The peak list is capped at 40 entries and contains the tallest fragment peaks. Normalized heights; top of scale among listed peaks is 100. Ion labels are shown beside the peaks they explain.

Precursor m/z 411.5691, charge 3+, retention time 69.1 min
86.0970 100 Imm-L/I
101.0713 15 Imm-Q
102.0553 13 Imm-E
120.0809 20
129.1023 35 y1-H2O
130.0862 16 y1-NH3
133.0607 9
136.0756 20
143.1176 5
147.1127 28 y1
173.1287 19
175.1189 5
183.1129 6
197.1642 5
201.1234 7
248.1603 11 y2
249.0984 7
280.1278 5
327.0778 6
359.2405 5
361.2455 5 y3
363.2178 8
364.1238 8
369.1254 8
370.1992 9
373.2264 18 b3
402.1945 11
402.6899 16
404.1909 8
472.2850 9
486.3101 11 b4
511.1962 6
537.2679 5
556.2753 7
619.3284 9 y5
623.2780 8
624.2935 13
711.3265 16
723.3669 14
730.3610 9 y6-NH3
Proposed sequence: KMIIQEELTK (almost certain, 99%)
Molecular formula: C54H97N13O17S | Precursor error: +0.7 ppm | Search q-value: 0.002 | Specificity: one end was not made by the enzyme

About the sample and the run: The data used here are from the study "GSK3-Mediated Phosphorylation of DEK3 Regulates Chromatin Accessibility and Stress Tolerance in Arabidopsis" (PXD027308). The sample was taken from Arabidopsis thaliana. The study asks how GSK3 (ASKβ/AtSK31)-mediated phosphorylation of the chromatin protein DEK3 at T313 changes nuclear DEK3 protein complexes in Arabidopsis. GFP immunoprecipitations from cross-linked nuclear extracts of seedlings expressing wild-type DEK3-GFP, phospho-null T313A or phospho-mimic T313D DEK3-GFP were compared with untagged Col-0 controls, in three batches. The digestion used trypsin. Data were collected with HCD fragmentation on Q Exactive.